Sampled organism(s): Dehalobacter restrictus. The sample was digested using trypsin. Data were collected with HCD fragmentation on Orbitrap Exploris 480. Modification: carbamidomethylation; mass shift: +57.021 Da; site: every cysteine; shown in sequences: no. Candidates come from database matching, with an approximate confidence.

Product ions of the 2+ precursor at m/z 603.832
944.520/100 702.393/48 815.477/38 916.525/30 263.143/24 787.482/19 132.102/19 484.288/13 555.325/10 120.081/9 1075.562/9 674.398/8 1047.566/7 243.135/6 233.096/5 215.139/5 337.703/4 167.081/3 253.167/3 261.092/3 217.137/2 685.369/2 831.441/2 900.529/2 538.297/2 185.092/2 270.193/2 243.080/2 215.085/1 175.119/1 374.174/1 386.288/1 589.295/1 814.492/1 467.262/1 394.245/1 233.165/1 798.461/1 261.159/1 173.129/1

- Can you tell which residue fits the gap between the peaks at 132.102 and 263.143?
  The separation is 131.041, consistent with methionine (M) at residue mass 131.040.

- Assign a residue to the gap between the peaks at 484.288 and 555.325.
  A residue mass of 71.037, that of alanine (A), matches the observed gap of 71.037.

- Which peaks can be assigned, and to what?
  132.102 y1 +L, 263.143 y2 +M, 270.193 b2 +LR, 484.288 b4 +VD, 555.325 b5 +A, 702.393 b6 +F, 815.477 b7 +L, 944.520 b8 +E, 1075.562 b9 +M, 374.174 y3-H2O, 253.167 b2-NH3, 467.262 b4-NH3, 538.297 b5-NH3, 685.369 b6-NH3, 674.398 a6, 787.482 a7, 916.525 a8, 1047.566 a9, 215.139 LE-CO internal, 233.096 EM-CO internal, 233.165 FL-CO internal, 243.080 EM-H2O internal, 243.135 LE internal, 261.092 EM internal, 261.159 FL internal, 120.081 imm. F

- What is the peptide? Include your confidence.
  LRVDAFLEML
ID confidence: secure, 99%

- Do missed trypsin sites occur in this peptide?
  1 in total, after R2.

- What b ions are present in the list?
  b2, b4, b5, b6, b7, b8 and b9.

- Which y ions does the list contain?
  y1 and y2.